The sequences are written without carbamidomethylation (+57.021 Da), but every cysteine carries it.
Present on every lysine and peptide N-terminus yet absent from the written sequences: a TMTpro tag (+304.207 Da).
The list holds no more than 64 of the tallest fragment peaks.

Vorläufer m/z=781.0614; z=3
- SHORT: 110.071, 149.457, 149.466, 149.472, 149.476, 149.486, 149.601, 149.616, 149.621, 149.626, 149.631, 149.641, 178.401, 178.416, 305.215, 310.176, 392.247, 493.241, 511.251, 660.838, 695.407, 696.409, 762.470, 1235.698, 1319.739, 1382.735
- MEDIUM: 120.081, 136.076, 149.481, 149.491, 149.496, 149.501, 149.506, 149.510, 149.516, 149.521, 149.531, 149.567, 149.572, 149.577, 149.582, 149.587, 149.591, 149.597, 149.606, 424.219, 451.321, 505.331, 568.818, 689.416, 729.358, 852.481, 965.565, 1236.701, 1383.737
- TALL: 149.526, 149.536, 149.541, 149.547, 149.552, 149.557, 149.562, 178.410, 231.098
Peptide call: SLPSYLNGVM[Oxidation]PPTQSFAPD (prob. 85%)
Modified residues: oxidation on M10
Calculated monoisotopic mass: 2340.1632 Da
Mass error: -0.4 ppm
Bond coverage: 8 of 18
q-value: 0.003
Protein match: ERBB receptor feedback inhibitor 1 (ERRFI1, Q9UJM3)
Protein's organism: Homo sapiens
Precursor neutral mass: 2340.162 Da
Termini: one end was not made by the enzyme
Labelled peaks:
231.098	y2 +PD
392.247	b1 +S
505.331	b2 +L
689.416	b4 +PS
852.481	b5 +Y
965.565	b6 +L
1235.698	b9 +NGV
1382.735	b10 +M[Oxidation]
120.081	F immonium
136.076	Y immonium
305.215	intact tag
1236.701	b9 isotope
1383.737	b10 isotope

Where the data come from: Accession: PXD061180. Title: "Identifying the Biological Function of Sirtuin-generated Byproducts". In terms of species, the sample is from Homo sapiens. Digest: trypsin. Mass spectrometer Orbitrap Fusion Lumos, fragmentation HCD.